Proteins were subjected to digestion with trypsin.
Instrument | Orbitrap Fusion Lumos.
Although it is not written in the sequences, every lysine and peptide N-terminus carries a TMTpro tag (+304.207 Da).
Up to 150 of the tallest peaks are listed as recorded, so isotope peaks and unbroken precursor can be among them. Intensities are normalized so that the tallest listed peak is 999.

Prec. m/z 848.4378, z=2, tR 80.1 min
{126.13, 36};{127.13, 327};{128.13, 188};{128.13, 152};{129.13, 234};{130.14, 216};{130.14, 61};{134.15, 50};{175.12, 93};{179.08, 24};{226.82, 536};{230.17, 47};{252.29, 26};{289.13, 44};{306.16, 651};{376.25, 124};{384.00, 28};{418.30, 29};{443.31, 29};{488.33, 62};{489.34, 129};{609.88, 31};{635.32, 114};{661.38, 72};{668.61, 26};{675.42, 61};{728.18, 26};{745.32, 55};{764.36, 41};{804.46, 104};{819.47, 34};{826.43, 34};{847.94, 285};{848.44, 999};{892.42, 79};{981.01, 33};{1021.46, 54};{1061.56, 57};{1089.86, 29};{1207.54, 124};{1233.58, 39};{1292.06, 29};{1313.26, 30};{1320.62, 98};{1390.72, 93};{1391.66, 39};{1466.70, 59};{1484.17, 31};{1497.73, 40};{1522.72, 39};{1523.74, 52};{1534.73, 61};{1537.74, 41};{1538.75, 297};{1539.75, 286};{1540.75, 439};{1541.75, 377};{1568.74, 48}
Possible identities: {"AIWEQELTDMR": 0.99}
Mods: only the fixed ones
Elemental formula: C68[13C]7H119N17[15N]2O23S
Calculated monoisotopic mass: 1694.8622 Da
Cleavages seen: 8 of 10
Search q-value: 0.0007
Order taken from the database: L7-D9
Peak assignments: y1+ 175.12; y2+ 306.16; y5+ 635.32; y6+ 764.36; y7+ 892.42; y8+ 1021.46; y9+ 1207.54; y10+ 1320.62; b1+ 376.25; b2+ 489.34; b3+ 675.42; b4+ 804.46; b6+ 1061.56; b9+ 1390.72; y2-NH3+ 289.13; prec++ 848.44; tag reporter 126.13; tag reporter 127.13; tag reporter 128.13; tag reporter 128.13; tag reporter 129.13; tag reporter 130.14; tag reporter 130.14; tag reporter 134.15